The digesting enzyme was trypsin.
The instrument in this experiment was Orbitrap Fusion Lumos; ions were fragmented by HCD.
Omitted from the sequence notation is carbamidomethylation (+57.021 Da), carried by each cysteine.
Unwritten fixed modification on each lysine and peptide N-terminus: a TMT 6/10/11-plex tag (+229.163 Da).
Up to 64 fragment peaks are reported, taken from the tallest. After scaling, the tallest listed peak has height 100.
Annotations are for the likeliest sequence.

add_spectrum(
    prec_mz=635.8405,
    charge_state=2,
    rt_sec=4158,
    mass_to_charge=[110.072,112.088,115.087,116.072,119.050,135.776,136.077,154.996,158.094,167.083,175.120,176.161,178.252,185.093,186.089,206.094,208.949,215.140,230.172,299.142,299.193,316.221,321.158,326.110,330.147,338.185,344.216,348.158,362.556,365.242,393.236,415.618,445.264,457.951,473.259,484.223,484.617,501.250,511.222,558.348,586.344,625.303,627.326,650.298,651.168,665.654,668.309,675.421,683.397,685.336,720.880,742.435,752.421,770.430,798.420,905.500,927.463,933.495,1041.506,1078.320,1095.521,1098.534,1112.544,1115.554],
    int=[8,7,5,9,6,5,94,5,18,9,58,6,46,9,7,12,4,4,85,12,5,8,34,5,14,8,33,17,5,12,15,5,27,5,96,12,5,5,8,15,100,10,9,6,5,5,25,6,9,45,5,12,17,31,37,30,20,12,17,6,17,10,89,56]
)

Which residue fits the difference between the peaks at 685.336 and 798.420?
A residue mass of 113.084, that of leucine or isoleucine (L/I), matches the observed gap of 113.084.

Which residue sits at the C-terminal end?
R, that is, arginine.

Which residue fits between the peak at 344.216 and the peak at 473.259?
Measured gap 129.043 versus residue mass 129.043: a match to glutamate (E).

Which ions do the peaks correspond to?
175.12  y1 +R
338.19  y2 +Y
501.25  y3 +Y
685.34  y5 +PS
798.42  y6 +L
927.46  y7 +E
344.22  b1 +N
473.26  b2 +E
586.34  b3 +L
683.40  b4 +P
770.43  b5 +S
933.50  b6 +Y
158.09  y1-NH3
321.16  y2-NH3
484.22  y3-NH3
668.31  y5-NH3
752.42  b5-H2O
316.22  a1
445.26  a2
558.35  a3
742.44  a5
905.50  a6
627.33  p-NH3 2+
167.08  internal-PS-H2O
185.09  internal-PS
330.15  internal-PSY-H2O
348.16  internal-PSY
511.22  internal-PSYY
112.09  imm. R-NH3
136.08  imm. Y
230.17  tag ion

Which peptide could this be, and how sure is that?
NELPSYYR
Confidence in the match: 0.99

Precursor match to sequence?
m/z (calc) = 635.8351; error = +8.5 ppm.

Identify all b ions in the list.
b1, b2, b3, b4, b5 and b6.

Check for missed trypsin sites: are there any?
No.